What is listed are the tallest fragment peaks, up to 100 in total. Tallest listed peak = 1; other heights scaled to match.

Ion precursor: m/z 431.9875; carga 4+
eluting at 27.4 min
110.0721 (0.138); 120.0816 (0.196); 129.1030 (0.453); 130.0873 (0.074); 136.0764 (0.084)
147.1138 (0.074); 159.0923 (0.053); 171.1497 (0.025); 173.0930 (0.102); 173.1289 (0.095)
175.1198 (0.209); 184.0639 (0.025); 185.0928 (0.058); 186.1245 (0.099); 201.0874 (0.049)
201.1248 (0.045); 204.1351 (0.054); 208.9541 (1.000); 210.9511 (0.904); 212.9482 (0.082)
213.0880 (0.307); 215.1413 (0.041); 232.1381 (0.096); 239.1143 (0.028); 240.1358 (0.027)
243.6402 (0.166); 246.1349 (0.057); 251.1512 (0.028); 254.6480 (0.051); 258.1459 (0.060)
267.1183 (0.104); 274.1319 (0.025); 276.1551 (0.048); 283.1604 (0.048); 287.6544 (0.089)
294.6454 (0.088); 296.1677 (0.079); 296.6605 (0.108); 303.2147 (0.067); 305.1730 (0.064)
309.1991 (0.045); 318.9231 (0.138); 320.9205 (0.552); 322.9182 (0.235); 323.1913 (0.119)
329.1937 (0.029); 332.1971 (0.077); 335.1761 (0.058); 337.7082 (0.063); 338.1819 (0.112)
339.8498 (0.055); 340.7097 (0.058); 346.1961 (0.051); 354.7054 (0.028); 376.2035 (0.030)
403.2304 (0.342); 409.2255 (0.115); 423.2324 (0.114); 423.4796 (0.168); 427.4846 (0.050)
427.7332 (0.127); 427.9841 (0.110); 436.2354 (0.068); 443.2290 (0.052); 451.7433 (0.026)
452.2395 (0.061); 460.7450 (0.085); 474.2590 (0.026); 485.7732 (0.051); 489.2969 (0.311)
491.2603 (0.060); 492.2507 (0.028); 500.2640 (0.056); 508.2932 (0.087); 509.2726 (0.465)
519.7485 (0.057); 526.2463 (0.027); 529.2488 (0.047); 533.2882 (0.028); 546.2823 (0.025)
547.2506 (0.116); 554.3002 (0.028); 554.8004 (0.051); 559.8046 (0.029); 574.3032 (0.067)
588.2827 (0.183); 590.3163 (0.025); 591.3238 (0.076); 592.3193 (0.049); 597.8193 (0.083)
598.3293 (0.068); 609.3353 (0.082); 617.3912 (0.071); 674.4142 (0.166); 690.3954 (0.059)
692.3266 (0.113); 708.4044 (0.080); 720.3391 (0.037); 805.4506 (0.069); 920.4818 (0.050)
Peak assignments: 509.27 = y8 2+ | 403.23 = b7 2+ | 489.30 = y3 | 175.12 = y1 | 674.41 = y5 | 110.07 = imm(H) | 427.73 = precursor-NH3 4+ | 338.18 = HTV internal | 427.98 = precursor-NH3 4+ isotope | 296.66 = b5-NH3 2+ | 508.29 = b4 | 460.75 = b8 2+ | 609.34 = b5 | 708.40 = b6 | 296.17 = b5-H2O 2+ | 591.32 = b5-H2O | 617.39 = y4 | 805.45 = b7 | 303.21 = y2 | 305.17 = b5 2+ | 337.71 = y5 2+ | 452.24 = y11 3+ | 491.26 = b4-NH3 | 258.15 = b2 | 690.40 = b6-H2O | 246.13 = b4-NH3 2+ | 500.26 = y8-H2O 2+ | 339.85 = y8 3+ | 159.09 = imm(W) | 346.20 = b6-NH3 2+ | 254.65 = b4 2+ | 920.48 = b8 | 427.48 = precursor-H2O 4+ | 592.32 = b5-NH3 | 529.25 = PDMGK internal | 309.20 = y4 2+ | 329.19 = y5-NH3 2+ | 354.71 = b6 2+ | 240.14 = b2-H2O | 451.74 = b8-H2O 2+
Likeliest peptide: KEIHTVPDMGKWKR (confidence 0.99)
Chemical formula: C77H125N23O20S | Monoisotopic mass: 1723.9192 Da | Error: +1.0 ppm | Explained intensity: 34% | Protein match: Serine/threonine-protein phosphatase 2A activator (PTPA, Q15257) | Taxon: Homo sapiens | Measured neutral mass: 1723.921 Da | Residues the ladder does not order: K1-E2

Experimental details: Sample from Homo sapiens. Enzymatic digestion was performed using trypsin. Fragmentation = HCD.